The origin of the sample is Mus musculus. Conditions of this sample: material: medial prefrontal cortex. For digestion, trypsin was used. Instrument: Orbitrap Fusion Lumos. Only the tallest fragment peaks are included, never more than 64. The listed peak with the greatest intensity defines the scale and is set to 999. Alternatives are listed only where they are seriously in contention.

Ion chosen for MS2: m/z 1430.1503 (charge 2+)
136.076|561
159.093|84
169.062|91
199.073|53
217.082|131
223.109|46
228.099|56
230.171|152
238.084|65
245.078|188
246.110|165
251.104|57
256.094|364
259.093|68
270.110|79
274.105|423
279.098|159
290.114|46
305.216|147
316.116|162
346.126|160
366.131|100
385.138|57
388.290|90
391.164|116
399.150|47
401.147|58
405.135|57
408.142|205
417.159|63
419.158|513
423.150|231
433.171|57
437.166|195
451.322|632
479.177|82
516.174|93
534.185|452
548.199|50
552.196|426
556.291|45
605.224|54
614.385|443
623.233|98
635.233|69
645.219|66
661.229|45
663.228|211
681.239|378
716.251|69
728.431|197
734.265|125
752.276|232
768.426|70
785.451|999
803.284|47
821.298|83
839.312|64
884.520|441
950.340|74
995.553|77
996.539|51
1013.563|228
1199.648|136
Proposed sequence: [Acetyl]-SGSYDEASEEITDSFWEVGNYK[TMTpro]
Certainty: high
Mods: acetylation on the N-terminus and a TMTpro tag on K22
Formula: C120[13C]7H180N26[15N]2O47
Theoretical neutral mass: 2858.2731 Da
Mass error: +4.5 ppm
Intensity explained: 86%
Protein: Protein kinase C and casein kinase substrate in neurons protein 1 (Pacsin1, Q61644)
Species: Mus musculus
Precursor neutral mass: 2858.286 Da
Stretches of unproven order: S1-S3, E9-F15
Annotation:
136.076|561 imm. Y
159.093|84 imm. W
169.062|91 b2-H2O
199.073|53 int(SE-H2O)
217.082|131 int(SE)
223.109|46 int(SY-CO)
228.099|56 unassigned
230.171|152 unassigned
238.084|65 unassigned
245.078|188 int(DE)
246.110|165 a3
251.104|57 int(SY)
256.094|364 b3-H2O
259.093|68 int(EE)
270.110|79 unassigned
274.105|423 b3
279.098|159 int(YD)
290.114|46 unassigned
305.216|147 cleaved tag
316.116|162 int(DEA)
346.126|160 int(SEE)
366.131|100 int(SYD)
385.138|57 unassigned
388.290|90 unassigned
391.164|116 unassigned
399.150|47 unassigned
401.147|58 unassigned
405.135|57 unassigned
408.142|205 int(YDE)
417.159|63 unassigned
419.158|513 b4-H2O
423.150|231 int(GSYD)
433.171|57 unassigned
437.166|195 b4
451.322|632 y1
479.177|82 int(YDEA)
516.174|93 unassigned
534.185|452 b5-H2O
548.199|50 unassigned
552.196|426 b5
556.291|45 unassigned
605.224|54 unassigned
614.385|443 y2
623.233|98 unassigned
635.233|69 unassigned
645.219|66 unassigned
661.229|45 unassigned
663.228|211 b6-H2O
681.239|378 b6
716.251|69 unassigned
728.431|197 y3
734.265|125 b7-H2O
752.276|232 b7
768.426|70 y4-NH3
785.451|999 y4
803.284|47 unassigned
821.298|83 b8-H2O
839.312|64 b8
884.520|441 y5
950.340|74 b9-H2O
995.553|77 y6-H2O
996.539|51 y6-NH3
1013.563|228 y6
1199.648|136 y7